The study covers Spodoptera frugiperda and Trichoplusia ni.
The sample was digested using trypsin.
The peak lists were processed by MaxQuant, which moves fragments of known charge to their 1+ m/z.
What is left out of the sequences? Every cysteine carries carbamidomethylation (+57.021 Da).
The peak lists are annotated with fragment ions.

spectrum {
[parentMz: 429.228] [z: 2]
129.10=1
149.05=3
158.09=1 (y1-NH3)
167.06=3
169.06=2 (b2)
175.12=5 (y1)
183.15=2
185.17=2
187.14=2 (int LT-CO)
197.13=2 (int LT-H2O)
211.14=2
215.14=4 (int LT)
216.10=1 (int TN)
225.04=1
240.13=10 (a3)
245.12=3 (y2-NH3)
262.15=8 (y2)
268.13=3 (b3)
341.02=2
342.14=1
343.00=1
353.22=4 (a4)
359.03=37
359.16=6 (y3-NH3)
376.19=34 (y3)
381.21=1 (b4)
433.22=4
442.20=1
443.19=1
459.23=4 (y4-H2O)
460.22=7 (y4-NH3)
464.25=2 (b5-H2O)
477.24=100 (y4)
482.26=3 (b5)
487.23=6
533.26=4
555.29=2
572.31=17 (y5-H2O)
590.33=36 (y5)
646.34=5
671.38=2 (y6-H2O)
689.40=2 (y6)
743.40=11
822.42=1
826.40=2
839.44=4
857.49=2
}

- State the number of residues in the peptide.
  Residue count: 8.

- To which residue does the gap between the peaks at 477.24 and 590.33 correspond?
  A gap of 113.09 fits leucine or isoleucine (L/I), residue mass 113.08.

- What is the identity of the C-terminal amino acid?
  Arginine (R)

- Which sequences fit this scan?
  [Gln->pyro-Glu]-QGVLTNSR
How sure: firm, 99%

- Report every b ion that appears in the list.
  b2, b3, b4 and b5.

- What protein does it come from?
  Small ribosomal subunit protein eS6 (RpS6, Q95V32, Spodoptera frugiperda), residues 65 to 72; it is shared, with other genes numbering 2.